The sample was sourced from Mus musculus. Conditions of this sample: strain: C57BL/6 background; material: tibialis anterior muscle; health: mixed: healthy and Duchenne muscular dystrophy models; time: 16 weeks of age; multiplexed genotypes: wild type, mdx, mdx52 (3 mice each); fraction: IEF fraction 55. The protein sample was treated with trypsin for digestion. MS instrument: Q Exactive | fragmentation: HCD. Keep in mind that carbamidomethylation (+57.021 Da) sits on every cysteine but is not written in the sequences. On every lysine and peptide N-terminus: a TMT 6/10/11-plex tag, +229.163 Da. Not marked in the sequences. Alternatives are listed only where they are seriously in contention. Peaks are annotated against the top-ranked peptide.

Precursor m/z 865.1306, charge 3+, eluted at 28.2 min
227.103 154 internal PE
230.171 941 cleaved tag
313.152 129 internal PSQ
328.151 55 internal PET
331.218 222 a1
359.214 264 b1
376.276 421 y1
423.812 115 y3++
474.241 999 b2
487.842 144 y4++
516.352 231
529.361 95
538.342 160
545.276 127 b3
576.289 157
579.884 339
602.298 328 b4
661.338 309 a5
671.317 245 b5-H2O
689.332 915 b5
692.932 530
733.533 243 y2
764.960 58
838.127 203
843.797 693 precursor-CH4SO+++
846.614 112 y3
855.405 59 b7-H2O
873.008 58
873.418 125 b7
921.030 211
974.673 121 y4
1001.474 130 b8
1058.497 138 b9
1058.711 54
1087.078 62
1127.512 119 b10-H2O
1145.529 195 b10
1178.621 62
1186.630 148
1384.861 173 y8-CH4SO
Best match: EDAGSPSQGSPETM[Oxidation]QLKK (almost certain)
Modifications: oxidation on M14; Molecular formula: C101[13C]12H188N25[15N]3O38S; Theoretical neutral mass: 2592.3674 Da; Error: +1.0 ppm; From protein: Y+L amino acid transporter 2 (Slc7a6, Q8BGK6); Location: 26-43; Protein's organism: Mus musculus; Measured neutral mass: 2592.370 Da